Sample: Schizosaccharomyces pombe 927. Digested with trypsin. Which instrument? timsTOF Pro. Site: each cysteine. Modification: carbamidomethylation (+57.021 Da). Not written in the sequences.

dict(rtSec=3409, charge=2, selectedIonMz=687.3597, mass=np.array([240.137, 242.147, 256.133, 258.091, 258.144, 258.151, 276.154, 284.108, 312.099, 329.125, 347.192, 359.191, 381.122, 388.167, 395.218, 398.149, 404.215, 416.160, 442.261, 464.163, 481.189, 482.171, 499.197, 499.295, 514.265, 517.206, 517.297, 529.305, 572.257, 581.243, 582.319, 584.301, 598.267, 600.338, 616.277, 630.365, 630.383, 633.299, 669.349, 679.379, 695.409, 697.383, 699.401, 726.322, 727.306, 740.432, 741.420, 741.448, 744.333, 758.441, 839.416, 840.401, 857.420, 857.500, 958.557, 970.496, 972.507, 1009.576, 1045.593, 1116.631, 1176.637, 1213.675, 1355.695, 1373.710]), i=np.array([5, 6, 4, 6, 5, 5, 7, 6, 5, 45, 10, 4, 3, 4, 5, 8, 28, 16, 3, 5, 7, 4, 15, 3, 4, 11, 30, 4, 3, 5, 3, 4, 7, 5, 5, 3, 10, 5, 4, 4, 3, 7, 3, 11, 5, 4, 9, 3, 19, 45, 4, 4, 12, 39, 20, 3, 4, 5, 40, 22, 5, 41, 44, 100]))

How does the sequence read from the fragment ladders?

Precursor m/z 687.3597, charge 2+, neutral mass 1372.705 Da.

y series, reading in from the C-terminus, initial value water plus a proton (19.018):
y2 276.154: +257.136 = tentatively A + W, or E + K, or R + T, order unknown
y3 347.192: +71.038 = A
y4 404.215: +57.023 = G
y5 517.297: +113.082 = L/I
y6 630.383: +113.086 = L/I
y7 758.441: +128.058 = Q
y8 857.500: +99.059 = V
y9 958.557: +101.057 = T
y10 1045.593: +87.036 = S
y11 1116.631: +71.038 = A
y12 1213.675: +97.044 = P
Difference between MH+ and the last y ion: 160.04 = C(+57.02)

The b series goes from the N-terminus, and its starting value is a proton (1.007):
b2 258.091: +257.084 = tentatively C(+57.02) + P, or E + Q, order unknown
b3 329.125: +71.034 = A
b4 416.160: +87.035 = S
b5 517.206: +101.046 = T
b6 616.277: +99.071 = V
b7 744.333: +128.056 = Q
b8 857.420: +113.087 = L/I
b9 970.496: +113.076 = L/I

Putting the steps together: CPASTVQLLGA{257.136}. This is not a full sequence. I and L are not distinguished.

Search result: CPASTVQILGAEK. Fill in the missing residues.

257.136 = EK (calculated 257.138)
Calculated mass 1372.702 Da; observed 1372.705 Da.

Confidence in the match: very strong, 99%
Marked peaks: 276.154 -> y2; 347.192 -> y3; 404.215 -> y4; 517.297 -> y5; 630.383 -> y6; 758.441 -> y7; 857.500 -> y8; 958.557 -> y9; 1045.593 -> y10; 1116.631 -> y11; 1213.675 -> y12; 258.091 -> b2; 329.125 -> b3; 416.160 -> b4; 517.206 -> b5; 616.277 -> b6; 744.333 -> b7; 857.420 -> b8; 970.496 -> b9; 258.144 -> y2-H2O; 499.295 -> y5-H2O; 740.432 -> y7-H2O; 741.420 -> y7-NH3; 398.149 -> b4-H2O; 499.197 -> b5-H2O; 598.267 -> b6-H2O; 726.322 -> b7-H2O; 727.306 -> b7-NH3; 839.416 -> b8-H2O; 840.401 -> b8-NH3; 388.167 -> a4; 1373.710 -> precursor; 359.191 -> internal ASTV; 584.301 -> internal PASTVQ